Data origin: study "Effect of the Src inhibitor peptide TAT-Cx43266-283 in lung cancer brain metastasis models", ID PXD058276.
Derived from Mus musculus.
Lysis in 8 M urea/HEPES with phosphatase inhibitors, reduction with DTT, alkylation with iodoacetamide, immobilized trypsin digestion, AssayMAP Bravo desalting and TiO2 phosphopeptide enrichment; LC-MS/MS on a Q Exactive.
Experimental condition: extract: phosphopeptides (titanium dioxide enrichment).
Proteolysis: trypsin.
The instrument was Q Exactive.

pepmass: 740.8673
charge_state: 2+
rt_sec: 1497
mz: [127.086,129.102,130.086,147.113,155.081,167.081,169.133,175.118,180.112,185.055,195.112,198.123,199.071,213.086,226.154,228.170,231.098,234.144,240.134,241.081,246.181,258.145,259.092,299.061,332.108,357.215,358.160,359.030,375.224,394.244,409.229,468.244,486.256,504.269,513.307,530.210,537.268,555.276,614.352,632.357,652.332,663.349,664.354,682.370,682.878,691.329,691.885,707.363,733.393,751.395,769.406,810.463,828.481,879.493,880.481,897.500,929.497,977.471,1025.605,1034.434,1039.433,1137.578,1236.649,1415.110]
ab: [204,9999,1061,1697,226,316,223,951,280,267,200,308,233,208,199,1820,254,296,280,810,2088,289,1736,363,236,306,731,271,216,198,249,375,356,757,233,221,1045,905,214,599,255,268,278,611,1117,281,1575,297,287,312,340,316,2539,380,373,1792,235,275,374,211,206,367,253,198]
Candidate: EEVKS(+79.97)PVKEEVK 99%
Modified residues: phosphorylation on S5; Formula: C61H106N15O25P; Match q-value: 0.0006; Observed mass: 1479.720 Da; Order taken from the database: P6-V7
Fragment annotation: y1 +K at 147.113; y2 +V at 246.181; y3 +E at 375.224; y4 +E at 504.269; y5 +K at 632.357; y7 +PV at 828.481; b2 +EE at 259.092; b3 +V at 358.160; b4 +K at 486.256; b8 at 977.471; y1-H2O at 129.102; y1-NH3 at 130.086; y2-H2O at 228.170; y3-H2O at 357.215; y5-H2O at 614.352; y7-H2O at 810.463; y8-H3PO4 at 897.500; y9-H3PO4 at 1025.605; y9-H3PO4++ at 513.307; b2-H2O at 241.081; b4-H2O at 468.244; b5-H3PO4 at 555.276; b6-H3PO4 at 652.332; b7-H3PO4 at 751.395; b8-H3PO4 at 879.493; b10-H3PO4 at 1137.578; b11-H3PO4 at 1236.649; a2 at 231.098; p-H3PO4++ at 691.885; internal-KE-H2O at 240.134; internal-KE at 258.145